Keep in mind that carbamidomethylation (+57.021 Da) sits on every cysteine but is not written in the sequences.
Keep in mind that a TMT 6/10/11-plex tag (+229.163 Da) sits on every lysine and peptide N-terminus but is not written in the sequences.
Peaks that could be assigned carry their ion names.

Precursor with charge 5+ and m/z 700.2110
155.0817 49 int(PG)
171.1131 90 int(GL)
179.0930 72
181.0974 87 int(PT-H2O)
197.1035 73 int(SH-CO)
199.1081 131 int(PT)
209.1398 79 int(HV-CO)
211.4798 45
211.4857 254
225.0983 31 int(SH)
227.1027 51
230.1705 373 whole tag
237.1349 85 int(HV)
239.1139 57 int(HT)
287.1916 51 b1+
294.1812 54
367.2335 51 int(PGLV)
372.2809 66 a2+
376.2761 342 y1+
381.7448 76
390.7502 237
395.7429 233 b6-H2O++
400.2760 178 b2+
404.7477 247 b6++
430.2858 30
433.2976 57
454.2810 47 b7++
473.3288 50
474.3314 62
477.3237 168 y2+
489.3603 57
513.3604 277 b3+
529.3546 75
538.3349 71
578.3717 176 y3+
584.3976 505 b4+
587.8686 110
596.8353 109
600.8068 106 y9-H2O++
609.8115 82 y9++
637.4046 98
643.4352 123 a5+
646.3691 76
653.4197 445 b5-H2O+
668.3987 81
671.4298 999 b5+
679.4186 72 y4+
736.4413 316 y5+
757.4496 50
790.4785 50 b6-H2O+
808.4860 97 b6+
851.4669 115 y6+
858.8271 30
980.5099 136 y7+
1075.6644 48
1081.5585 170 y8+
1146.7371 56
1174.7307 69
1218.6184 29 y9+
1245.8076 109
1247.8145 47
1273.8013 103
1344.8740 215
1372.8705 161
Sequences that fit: {"GILASHVPTLQVLRPGLVVVHTEDGTTTK": 0.99}
Modified residues: only the fixed ones
Molecular formula: C151[13C]8H268N40[15N]2O45
Intensity explained: 71%
Backbone bonds with an ion: 16 of 28
Organism: Mus musculus

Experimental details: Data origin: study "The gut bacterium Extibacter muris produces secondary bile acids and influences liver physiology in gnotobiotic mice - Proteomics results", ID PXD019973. Material from Mus musculus was analysed. Mice were colonized from birth with the minimal microbiota Oligo-MM with or without Extibacter muris and fed a low-fat or high-fat diet for eight weeks. Liver proteomes were measured by TMT-labelled untargeted proteomics to assess the effect of E. muris colonization. Sample details: material: liver. Digested with trypsin. MS used: Q Exactive HF.